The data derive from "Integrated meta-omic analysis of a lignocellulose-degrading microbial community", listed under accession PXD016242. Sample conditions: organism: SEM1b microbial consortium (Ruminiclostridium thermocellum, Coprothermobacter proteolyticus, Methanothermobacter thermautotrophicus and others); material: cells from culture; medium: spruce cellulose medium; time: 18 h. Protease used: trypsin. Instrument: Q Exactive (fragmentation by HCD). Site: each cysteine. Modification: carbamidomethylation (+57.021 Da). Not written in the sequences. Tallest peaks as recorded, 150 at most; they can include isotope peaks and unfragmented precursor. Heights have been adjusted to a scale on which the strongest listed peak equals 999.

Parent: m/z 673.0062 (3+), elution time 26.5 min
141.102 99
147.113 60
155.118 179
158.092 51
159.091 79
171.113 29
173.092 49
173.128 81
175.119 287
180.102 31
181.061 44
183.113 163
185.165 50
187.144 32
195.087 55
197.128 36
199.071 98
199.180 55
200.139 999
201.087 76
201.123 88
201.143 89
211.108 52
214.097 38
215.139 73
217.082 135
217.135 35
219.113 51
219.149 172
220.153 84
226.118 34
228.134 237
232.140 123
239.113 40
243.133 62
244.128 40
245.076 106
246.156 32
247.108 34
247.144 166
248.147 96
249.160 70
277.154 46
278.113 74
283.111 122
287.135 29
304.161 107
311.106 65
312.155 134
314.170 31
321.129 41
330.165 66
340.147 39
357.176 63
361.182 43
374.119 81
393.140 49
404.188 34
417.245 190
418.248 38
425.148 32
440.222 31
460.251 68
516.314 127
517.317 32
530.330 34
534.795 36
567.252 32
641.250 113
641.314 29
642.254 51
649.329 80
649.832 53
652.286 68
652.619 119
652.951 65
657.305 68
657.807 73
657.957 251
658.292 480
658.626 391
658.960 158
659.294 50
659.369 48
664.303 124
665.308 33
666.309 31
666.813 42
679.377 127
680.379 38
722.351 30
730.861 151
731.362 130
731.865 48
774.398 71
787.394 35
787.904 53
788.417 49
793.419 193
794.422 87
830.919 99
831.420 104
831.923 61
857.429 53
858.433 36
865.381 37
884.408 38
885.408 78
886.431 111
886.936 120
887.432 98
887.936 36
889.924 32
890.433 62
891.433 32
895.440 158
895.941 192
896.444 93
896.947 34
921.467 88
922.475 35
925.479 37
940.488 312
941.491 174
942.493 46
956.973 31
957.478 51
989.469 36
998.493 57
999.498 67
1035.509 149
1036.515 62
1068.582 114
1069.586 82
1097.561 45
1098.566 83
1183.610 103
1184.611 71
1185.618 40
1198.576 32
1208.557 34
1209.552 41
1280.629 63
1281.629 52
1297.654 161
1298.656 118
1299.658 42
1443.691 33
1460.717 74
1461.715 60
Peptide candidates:
1. NIESLYNDKFNYVIER, firm
Mods: none; Elemental formula: C91H137N23O29; Error: +0.8 ppm; Explained intensity: 54%; Bond coverage: 13 of 15; Species: Tepidanaerobacter acetatoxydans
Interpreted peaks:
175.12	y1
304.16	y2
417.25	y3
516.31	y4
679.38	y5
793.42	y6
940.49	y7
1068.58	y8
534.80	y8^2+
1183.61	y9
1297.65	y10
649.33	y10^2+
1460.72	y11
730.86	y11^2+
830.92	y13^2+
895.44	y14^2+
228.13	b2
357.18	b3
857.43	b14^2+
158.09	y1-NH3
287.14	y2-NH3
1280.63	y10-NH3
1443.69	y11-NH3
722.35	y11-NH3^2+
886.43	y14-H2O^2+
211.11	b2-NH3
340.15	b3-NH3
200.14	a2
173.13	internal-SL-CO
183.11	internal-SL-H2O
199.07	internal-ES-H2O
201.12	internal-SL
215.14	internal-IE-CO
217.08	internal-ES
243.13	internal-IE
244.13	internal-DK
249.16	internal-LY-CO
277.15	internal-LY
278.11	internal-YN
312.16	internal-IES-H2O
330.17	internal-IES
393.14	internal-YND
201.14	a2 iso1
418.25	y3 iso1
517.32	y4 iso1
649.83	y10^2+ iso1
680.38	y5 iso1
731.36	y11^2+ iso1
731.87	y11^2+ iso2
794.42	y6 iso1
831.42	y13^2+ iso1
831.92	y13^2+ iso2
886.94	y14-H2O^2+ iso1
887.43	y14-H2O^2+ iso2
887.94	y14-H2O^2+ iso3
895.94	y14^2+ iso1
896.44	y14^2+ iso2
896.95	y14^2+ iso3
941.49	y7 iso1
942.49	y7 iso2
1069.59	y8 iso1
1184.61	y9 iso1
1185.62	y9 iso2
1281.63	y10-NH3 iso1
1298.66	y10 iso1
1299.66	y10 iso2
1461.72	y11 iso1